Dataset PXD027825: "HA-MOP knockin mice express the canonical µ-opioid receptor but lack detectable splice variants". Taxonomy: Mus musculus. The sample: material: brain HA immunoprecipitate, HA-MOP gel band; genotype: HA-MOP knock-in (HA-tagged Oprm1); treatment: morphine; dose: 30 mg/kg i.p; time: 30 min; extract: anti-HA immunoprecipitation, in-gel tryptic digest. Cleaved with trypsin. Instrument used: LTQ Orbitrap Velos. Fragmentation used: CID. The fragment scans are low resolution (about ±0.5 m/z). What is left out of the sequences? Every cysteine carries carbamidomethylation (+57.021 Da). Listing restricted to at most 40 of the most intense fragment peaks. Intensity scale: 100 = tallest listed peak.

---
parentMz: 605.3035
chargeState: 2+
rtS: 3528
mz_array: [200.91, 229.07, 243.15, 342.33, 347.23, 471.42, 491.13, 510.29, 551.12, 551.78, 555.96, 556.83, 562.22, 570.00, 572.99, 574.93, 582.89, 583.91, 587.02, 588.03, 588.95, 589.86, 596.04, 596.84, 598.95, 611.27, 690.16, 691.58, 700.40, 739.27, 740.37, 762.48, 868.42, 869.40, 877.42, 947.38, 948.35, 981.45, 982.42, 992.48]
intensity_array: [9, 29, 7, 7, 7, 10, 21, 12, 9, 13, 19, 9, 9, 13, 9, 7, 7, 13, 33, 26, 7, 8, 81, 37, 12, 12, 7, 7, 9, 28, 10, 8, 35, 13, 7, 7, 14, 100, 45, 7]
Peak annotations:
- 981.45: y8
- 596.04: prec-H2O(2+)
- 982.42: y8+i
- 868.42: y7
- 229.07: b2
- 739.27: y6
- 491.13: y8(2+)
- 555.96: y9(2+)
- 869.40: y7+i
- 510.29: y4
- 611.27: y5
- 471.42: b4
- 740.37: y6+i
- 200.91: a2 or y2-NH3
- 700.40: b6
- 347.23: y3
- 342.33: b3
- 992.48: b8
Top hit: VELEQTYQ[+0.9840]AK
Probability: 98%
Not ruled out: none found
Modifications: deamidation on Q8 | Formula: C53H84N12O20 | Calculated mass: 1208.5925 Da | Intensity explained: 63% | Source protein: Lamin-B2 (Lmnb2, P21619) | Location: 254-263 | Organism: Mus musculus | Order not fixed by the main ion series: A9-K10